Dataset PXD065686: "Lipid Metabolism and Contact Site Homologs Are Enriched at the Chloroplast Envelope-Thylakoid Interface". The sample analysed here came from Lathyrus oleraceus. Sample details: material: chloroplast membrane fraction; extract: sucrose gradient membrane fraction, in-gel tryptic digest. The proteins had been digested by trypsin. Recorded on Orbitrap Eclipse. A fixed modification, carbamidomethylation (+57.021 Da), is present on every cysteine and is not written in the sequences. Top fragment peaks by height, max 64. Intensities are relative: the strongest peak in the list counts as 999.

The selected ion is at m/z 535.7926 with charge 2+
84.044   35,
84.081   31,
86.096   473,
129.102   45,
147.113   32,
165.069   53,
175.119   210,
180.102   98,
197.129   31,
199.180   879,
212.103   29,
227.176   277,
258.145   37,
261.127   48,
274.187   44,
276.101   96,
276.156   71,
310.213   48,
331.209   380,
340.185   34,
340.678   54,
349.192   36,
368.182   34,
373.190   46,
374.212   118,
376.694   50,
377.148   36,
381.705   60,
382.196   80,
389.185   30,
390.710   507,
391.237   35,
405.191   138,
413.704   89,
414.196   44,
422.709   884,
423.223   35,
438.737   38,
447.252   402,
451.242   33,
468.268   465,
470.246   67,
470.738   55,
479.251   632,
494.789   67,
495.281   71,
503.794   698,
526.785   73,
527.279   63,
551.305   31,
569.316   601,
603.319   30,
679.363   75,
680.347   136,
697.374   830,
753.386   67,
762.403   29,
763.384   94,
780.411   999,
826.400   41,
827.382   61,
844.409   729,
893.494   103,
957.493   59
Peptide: LLM[+15.9949]QTHGVR
Confidence: 0.99
Other candidates: none
Error: +0.4 ppm
Explained intensity: 90%
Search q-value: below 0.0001
Measured neutral mass: 1069.571 Da
Residues whose order the peaks leave open: none
Assignments:
84.044  immonium Q-NH3
86.096  immonium L/I
175.119  y1
199.180  a2
227.176  b2
261.127  LM[+15.9949] internal
274.187  y2
276.101  M[+15.9949]Q internal
276.156  y5-H2O++
310.213  b3-CH4SO
331.209  y3
340.185  y6-H2O++
340.678  y6-NH3++
349.192  y6++
374.212  b3
377.148  M[+15.9949]QT internal
389.185  LM[+15.9949]Q internal
390.710  y7-CH4SO++
413.704  y7-H2O++
414.196  y7-NH3++
422.709  y7++
447.252  y8-CH4SO++
451.242  y4-NH3
468.268  y4
470.246  y8-H2O++
470.738  y8-NH3++
479.251  y8++
503.794  prec-CH4SO++
526.785  prec-H2O++
527.279  prec-NH3++
551.305  y5-H2O
569.316  y5
603.319  b5
679.363  y6-H2O
680.347  y6-NH3
697.374  y6
780.411  y7-CH4SO
826.400  y7-H2O
827.382  y7-NH3
844.409  y7
893.494  y8-CH4SO
957.493  y8